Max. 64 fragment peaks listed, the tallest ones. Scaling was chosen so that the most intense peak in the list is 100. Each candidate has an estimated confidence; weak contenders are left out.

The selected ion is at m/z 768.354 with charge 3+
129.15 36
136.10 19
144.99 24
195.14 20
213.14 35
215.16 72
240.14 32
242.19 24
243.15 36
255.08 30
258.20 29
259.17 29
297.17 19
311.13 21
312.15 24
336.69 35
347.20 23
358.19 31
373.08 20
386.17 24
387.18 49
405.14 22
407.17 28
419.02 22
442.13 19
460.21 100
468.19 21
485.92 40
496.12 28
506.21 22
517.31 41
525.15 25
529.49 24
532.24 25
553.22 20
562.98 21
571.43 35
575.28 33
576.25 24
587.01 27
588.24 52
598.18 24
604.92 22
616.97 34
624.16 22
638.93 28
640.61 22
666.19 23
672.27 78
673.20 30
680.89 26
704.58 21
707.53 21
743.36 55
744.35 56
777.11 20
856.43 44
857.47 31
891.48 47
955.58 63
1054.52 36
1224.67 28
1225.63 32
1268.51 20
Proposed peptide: S[Phospho]GCQQAASEHGLVVIAPDTSPR
Match confidence: 65%
Could also be: SGCQQAAS[Phospho]EHGLVVIAPDTSPR, 35%
The doubt is over which residue is modified.
Protein: S-formylglutathione hydrolase (Esd, B0BNE5); Position in protein: 65-86
Ion assignments, assuming the first: 460.21: y4, 575.28: y5, 672.27: y6, 336.69: y6++, 743.36: y7, 856.43: y8, 955.58: y9, 1054.52: y10, 1224.67: y12, 616.97: y18+++, 407.17: b8++, 255.08: y2-NH3, 442.13: y4-H2O, 673.20: y6 isotope, 857.47: y8 isotope

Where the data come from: The analysed material came from Rattus norvegicus. Which instrument? Orbitrap Fusion Lumos. Fragment masses are of low resolution, good to about 0.5 m/z.